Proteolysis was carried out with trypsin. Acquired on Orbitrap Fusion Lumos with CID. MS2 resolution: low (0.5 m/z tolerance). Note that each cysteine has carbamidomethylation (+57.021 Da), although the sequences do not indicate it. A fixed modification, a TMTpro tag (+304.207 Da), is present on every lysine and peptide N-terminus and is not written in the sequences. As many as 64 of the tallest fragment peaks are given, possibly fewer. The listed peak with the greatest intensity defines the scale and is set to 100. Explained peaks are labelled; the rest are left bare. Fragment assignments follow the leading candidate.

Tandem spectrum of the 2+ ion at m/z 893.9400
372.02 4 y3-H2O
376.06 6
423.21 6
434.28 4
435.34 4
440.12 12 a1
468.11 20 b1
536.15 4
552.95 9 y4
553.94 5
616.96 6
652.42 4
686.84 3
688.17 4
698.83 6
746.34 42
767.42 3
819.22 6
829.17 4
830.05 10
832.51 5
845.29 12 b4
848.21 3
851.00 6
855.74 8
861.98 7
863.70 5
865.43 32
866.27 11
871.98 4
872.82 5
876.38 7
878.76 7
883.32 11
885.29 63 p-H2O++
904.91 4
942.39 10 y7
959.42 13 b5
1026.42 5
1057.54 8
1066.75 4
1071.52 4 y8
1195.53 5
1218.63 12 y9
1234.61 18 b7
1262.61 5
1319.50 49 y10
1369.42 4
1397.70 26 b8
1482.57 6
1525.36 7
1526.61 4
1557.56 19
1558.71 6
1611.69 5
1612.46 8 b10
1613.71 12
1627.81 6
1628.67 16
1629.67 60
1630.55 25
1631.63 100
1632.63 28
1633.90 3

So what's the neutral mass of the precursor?
1785.865 Da, the result of (m/z minus 1.00728) times 2.

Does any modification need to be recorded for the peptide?
Negative.

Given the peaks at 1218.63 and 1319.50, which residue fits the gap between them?
Observed 100.87, residue mass 101.05, matched to threonine (T).

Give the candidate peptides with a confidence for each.
YTFENFQYQSR
Confidence in the match: confident

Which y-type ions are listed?
y4, y7, y8, y9 and y10.